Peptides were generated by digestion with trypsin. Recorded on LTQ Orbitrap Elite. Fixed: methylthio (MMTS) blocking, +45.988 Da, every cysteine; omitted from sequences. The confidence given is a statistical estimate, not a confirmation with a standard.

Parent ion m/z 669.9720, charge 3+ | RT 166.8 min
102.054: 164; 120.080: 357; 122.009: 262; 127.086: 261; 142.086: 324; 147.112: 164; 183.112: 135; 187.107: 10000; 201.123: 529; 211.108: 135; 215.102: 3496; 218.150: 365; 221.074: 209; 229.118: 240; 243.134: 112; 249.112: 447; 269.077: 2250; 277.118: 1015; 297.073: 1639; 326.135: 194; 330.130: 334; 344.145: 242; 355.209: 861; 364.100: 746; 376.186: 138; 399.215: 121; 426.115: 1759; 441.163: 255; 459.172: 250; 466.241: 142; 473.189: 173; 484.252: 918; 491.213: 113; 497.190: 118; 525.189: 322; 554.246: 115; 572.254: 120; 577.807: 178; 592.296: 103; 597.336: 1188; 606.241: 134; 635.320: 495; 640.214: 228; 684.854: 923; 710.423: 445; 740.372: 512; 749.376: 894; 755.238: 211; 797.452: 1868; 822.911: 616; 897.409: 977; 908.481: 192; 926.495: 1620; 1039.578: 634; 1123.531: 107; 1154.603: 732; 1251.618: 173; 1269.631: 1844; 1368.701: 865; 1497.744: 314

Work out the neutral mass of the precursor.
Neutral mass = 3 × (m/z − 1.00728) = 2006.894 Da.

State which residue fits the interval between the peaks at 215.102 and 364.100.
The gap is 148.998, which matches cysteine (C) with methylthio (MMTS) blocking, residue mass 148.997.

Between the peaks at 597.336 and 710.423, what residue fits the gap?
That is a gap of 113.087, so it matches leucine or isoleucine (L/I) (residue mass 113.084).

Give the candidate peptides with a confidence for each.
DVCFEVDDLESIIEHAK (almost certain, 99%)

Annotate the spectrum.
187.11 a2, 215.10 b2, 269.08 internal-CF-CO, 797.45 y7, 1269.63 y11, 426.12 internal-CFE, 297.07 internal-CF, 926.50 y8, 597.34 y5, 277.12 internal-FE, 897.41 y15²⁺, 684.85 y12²⁺, 484.25 y4, 749.38 y13²⁺, 1368.70 y12, 355.21 y3, 364.10 b3, 1154.60 y10, 1039.58 y9, 822.91 y14²⁺, 201.12 y2-NH3, 740.37 y13-H2O²⁺, 635.32 y11²⁺, 710.42 y6, 218.15 y2, 120.08 Imm-F, 330.13 internal-VDD, 1497.74 y13, 459.17 internal-EVDD, 344.15 internal-EVD, 229.12 internal-EV, 640.21 b5, 326.14 internal-EVD-H2O, 908.48 y8-H2O, 577.81 y10²⁺, 473.19 internal-DDLE, 1251.62 y11-H2O, 147.11 y1, 102.05 Imm-E, 466.24 y4-H2O, 376.19 internal-FEV, 211.11 internal-EV-H2O, 491.21 internal-FEVD, 243.13 internal-LE